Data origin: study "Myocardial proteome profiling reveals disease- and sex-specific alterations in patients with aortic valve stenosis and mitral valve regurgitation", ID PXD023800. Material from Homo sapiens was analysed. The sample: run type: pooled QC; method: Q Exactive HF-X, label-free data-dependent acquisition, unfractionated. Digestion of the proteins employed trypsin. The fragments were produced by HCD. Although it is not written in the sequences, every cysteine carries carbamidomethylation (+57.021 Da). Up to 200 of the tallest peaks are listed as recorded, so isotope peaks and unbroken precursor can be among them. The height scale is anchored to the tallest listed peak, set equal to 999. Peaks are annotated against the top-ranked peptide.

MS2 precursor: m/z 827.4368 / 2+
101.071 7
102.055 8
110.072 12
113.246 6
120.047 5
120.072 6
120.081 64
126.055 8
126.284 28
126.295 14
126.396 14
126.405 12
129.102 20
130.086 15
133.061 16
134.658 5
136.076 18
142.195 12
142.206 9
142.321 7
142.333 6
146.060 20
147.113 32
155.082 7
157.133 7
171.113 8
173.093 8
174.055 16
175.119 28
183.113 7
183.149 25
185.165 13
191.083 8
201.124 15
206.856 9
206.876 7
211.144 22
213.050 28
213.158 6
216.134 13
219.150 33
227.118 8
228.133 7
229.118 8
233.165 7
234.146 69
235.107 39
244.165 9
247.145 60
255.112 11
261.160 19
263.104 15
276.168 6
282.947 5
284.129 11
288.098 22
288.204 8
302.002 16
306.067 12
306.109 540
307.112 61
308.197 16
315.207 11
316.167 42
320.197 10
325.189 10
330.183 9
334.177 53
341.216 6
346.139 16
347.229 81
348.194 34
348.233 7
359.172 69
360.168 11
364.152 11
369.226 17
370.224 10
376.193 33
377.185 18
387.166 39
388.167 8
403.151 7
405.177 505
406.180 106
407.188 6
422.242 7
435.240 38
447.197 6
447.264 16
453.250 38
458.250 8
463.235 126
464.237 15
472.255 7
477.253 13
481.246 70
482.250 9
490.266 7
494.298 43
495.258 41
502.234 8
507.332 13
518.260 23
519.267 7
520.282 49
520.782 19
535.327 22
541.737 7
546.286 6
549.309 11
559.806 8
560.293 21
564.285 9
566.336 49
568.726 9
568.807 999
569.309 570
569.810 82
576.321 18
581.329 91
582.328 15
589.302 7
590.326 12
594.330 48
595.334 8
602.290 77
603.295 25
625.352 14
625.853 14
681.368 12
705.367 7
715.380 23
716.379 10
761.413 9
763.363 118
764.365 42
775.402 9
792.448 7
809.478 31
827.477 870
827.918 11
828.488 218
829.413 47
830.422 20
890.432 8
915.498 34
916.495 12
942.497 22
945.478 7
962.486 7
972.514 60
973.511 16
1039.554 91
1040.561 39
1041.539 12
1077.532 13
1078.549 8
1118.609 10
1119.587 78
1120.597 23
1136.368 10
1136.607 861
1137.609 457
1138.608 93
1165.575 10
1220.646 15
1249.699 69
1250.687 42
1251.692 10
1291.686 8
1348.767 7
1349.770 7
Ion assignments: 175.119: y(1) +R, 376.193: y(3) +NS, 602.290: y(5) +PE, 715.380: y(6) +L, 829.413: y(7) +N, 942.497: y(8) +I, 1039.554: y(9) +P, 520.282: y(9)^2, 1136.607: y(10) +P, 568.807: y(10)^2, 1249.699: y(11) +I, 625.352: y(11)^2, 1348.767: y(12) +V, 306.109: b(2) +DW[Trp->Kynurenin], 405.177: b(3) +V, 518.260: b(4) +I, 359.172: y(3)-NH3, 463.235: y(8)-NH3^2, 1118.609: y(10)-H2O, 1119.587: y(10)-NH3, 559.806: y(10)-H2O^2, 560.293: y(10)-NH3^2, 761.413: y(13)-NH3^2, 288.098: b(2)-H2O, 387.166: b(3)-H2O, 377.185: a(3), 490.266: a(4), 183.149: internal IP-CO, 211.144: internal IP, 228.133: internal IN, 308.197: internal IPP, 325.189: internal PIN, 341.216: internal INL, 422.242: internal PPIN, 535.327: internal PPINL, 102.055: immonium E, 307.112: b(2) iso1, 388.167: b(3)-H2O iso1, 406.180: b(3) iso1, 519.267: b(4) iso1, 520.782: y(9)^2 iso1, 569.309: y(10)^2 iso1, 569.810: y(10)^2 iso2, 603.295: y(5) iso1, 625.853: y(11)^2 iso1, 716.379: y(6) iso1, 830.422: y(7) iso1, 1040.561: y(9) iso1, 1120.597: y(10)-NH3 iso1, 1137.609: y(10) iso1, 1138.608: y(10) iso2, 1349.770: y(12) iso1
Putative peptide: DW[Trp->Kynurenin]VIPPINLPENSR
Estimated confidence: 0.90
Modified residues: oxidation to kynurenine on W2 | Theoretical neutral mass: 1652.8522 Da | Precursor error: +4.1 ppm | Matched intensity: 62% | Cleavages seen: 10 of 13 | Source protein: Cadherin-2 (CDH2, P19022) | Position in protein: 160-173 | Organism: Homo sapiens